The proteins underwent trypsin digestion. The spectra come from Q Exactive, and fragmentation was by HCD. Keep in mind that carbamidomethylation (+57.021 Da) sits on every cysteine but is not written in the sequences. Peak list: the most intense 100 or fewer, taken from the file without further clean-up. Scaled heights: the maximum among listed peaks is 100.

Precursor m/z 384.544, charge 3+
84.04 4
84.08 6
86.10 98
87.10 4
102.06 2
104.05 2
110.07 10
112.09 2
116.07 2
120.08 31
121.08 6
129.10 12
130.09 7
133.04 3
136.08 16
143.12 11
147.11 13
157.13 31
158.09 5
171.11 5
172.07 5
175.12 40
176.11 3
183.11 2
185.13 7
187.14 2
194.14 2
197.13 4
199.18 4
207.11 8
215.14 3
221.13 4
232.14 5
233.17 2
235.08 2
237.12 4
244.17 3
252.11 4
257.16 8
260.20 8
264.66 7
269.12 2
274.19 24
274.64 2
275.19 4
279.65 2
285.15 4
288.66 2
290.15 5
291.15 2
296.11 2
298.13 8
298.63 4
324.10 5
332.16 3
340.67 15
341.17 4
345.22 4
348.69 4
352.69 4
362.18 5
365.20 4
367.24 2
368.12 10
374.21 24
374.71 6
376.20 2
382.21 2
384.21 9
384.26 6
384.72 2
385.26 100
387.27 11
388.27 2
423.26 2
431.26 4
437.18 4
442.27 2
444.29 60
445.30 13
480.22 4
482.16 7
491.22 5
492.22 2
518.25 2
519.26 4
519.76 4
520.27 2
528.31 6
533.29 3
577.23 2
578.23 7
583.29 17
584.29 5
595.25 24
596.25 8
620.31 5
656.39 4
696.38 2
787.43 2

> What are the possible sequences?
LNHDDIGLVR (99%)

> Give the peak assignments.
[(86.10, "immonium L/I"), (444.29, "y4"), (175.12, "y1"), (595.25, "b5"), (274.19, "y2"), (445.30, "y4 13C"), (143.12, "internal IG-CO"), (387.27, "y3"), (110.07, "immonium H"), (368.12, "internal HDD"), (596.25, "b5 13C"), (298.13, "b5++"), (257.16, "y2-NH3"), (482.16, "internal NHDD"), (158.09, "y1-NH3"), (171.11, "internal IG"), (275.19, "y2 13C"), (298.63, "b5++ 13C"), (87.10, "immonium L/I 13C"), (365.20, "b3"), (480.22, "b4"), (252.11, "internal NH"), (194.14, "y3++"), (577.23, "b5-H2O"), (112.09, "immonium R-NH3"), (787.43, "y7"), (388.27, "y3 13C")]

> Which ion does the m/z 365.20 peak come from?
m/z 365.20 is due to b3, that is, the first 3 residues (LNH), charge 1+.

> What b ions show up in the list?
b3, b4 and b5.

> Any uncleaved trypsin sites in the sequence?
Zero missed sites.

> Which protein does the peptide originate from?
CLIP domain-containing serine protease (PSYICH_LOCUS7496, A0A9P0CQC8), residues 215 to 224.